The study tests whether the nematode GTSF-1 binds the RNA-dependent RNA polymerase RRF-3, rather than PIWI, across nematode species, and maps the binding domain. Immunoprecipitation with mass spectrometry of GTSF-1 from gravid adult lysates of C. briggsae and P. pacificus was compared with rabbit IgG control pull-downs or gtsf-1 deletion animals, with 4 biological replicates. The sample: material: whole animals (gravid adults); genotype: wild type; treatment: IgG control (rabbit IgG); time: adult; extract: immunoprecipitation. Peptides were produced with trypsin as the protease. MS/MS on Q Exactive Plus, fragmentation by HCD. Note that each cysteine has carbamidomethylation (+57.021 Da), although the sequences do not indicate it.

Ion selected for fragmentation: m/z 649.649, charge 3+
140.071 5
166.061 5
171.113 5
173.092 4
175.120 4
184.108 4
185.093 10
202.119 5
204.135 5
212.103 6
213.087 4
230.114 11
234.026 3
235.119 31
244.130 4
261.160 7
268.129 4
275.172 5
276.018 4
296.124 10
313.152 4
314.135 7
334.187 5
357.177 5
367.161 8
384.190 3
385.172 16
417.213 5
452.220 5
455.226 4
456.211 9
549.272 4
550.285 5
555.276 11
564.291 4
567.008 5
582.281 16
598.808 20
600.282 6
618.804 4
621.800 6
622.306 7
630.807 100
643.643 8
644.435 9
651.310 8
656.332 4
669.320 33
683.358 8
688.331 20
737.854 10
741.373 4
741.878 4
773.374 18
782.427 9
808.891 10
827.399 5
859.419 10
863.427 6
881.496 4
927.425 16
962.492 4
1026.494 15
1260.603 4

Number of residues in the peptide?
18 amino acid residues.

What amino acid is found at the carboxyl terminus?
Lysine (K)

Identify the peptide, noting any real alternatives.
QTTAAVDPHVTEQFM(+15.99)AGK
P(correct): 0.99

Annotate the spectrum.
[(171.11, "int. AV"), (173.09, "int. TA"), (202.12, "a(2)"), (204.14, "y(2)"), (212.10, "b(2)-H2O"), (213.09, "b(2)-NH3"), (230.11, "b(2)"), (235.12, "int. PH"), (244.13, "int. TAA"), (275.17, "y(3)"), (313.15, "b(3)-H2O"), (314.14, "b(3)-NH3"), (334.19, "int. PHV"), (357.18, "int. AAVD"), (384.19, "b(4)-H2O"), (385.17, "b(4)-NH3"), (452.22, "b(9)-H2O++"), (455.23, "b(5)-H2O"), (456.21, "b(5)-NH3"), (550.29, "y(10)-CH4SO++"), (555.28, "b(6)-NH3"), (582.28, "y(10)++"), (598.81, "y(11)-CH4SO++"), (621.80, "y(11)-H2O++"), (622.31, "y(11)-H2O++ isotope"), (630.81, "y(11)++"), (643.64, "precursor-H2O+++"), (669.32, "b(7)-H2O"), (737.85, "y(13)++"), (741.37, "y(14)-CH4SO++"), (741.88, "y(14)-CH4SO++ isotope"), (773.37, "y(14)++"), (808.89, "y(15)++"), (859.42, "y(16)++"), (863.43, "y(8)-CH4SO"), (927.43, "y(8)"), (962.49, "y(9)-CH4SO"), (1026.49, "y(9)"), (1260.60, "y(11)")]

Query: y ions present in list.
y2, y3, y8, y9, y10, y11, y13, y14, y15 and y16.

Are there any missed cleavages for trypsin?
The peptide contains none.